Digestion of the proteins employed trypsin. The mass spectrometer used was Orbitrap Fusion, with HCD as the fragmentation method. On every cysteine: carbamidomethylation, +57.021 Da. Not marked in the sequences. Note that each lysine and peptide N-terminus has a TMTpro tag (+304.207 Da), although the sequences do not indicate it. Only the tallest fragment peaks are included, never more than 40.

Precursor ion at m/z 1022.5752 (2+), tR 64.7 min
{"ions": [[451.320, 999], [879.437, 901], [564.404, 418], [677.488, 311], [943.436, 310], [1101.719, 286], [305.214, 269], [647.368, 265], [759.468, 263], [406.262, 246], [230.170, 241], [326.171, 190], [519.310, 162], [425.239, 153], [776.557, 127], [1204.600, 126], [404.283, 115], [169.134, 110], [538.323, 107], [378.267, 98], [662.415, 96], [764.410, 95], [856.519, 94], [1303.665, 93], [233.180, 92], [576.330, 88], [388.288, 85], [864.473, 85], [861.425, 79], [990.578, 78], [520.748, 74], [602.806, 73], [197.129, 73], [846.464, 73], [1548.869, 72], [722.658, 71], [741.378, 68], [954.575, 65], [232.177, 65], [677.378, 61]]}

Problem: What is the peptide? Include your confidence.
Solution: TM(+15.99)STSDPVEVLIK (confidence 99%)

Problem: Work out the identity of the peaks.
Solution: 451.320: y1 | 564.404: y2 | 677.488: y3 | 776.557: y4 | 1101.719: y7 | 406.262: b1 | 741.378: b4 | 943.436: b6 | 576.330: b3-CH4SO | 677.378: b4-CH4SO | 764.410: b5-CH4SO | 879.437: b6-CH4SO | 1204.600: b9-CH4SO | 1303.665: b10-CH4SO | 378.267: a1 | 990.578: prec-CH4SO^2 | 326.171: int(PVE) | 425.239: int(PVEV) | 538.323: int(PVEVL) | 305.214: intact tag

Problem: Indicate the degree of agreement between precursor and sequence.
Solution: A theoretical m/z of 1022.5782 puts the error at -3.0 ppm.

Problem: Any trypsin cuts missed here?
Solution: None.

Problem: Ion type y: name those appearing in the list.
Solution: y1, y2, y3, y4 and y7.

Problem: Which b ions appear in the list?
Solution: b1, b4 and b6.